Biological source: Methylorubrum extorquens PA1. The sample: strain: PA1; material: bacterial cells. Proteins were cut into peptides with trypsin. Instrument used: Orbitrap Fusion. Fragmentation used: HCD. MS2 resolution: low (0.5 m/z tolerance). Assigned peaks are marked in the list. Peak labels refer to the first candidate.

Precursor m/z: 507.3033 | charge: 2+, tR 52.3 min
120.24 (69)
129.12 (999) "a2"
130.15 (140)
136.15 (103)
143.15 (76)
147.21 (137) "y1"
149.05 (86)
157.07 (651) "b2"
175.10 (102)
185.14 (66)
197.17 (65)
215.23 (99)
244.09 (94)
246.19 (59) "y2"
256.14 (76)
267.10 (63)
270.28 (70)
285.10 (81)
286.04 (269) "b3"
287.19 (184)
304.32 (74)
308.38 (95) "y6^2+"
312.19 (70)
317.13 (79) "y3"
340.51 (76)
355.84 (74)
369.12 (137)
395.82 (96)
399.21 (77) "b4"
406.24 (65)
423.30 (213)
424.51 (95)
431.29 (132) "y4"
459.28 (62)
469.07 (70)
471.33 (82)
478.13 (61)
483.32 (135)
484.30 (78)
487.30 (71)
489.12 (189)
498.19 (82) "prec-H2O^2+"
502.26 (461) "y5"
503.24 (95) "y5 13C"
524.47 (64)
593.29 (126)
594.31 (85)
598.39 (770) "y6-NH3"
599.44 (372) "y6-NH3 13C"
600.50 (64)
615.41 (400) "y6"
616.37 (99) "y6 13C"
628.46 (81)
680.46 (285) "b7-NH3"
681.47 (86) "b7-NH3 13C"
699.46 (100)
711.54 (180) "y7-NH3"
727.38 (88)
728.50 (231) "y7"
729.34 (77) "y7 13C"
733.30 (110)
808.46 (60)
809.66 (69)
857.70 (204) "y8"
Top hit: GVELLANAVK
Confidence: almost certain
Could also be: none
Molecular formula: C45H80N12O14
Mass error: +0.3 ppm
Explained intensity: 60%
Cleavages seen: 8 of 9
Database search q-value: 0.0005
Species: Methylorubrum extorquens
Precursor neutral mass: 1012.592 Da
Residues whose order the peaks leave open: G1-V2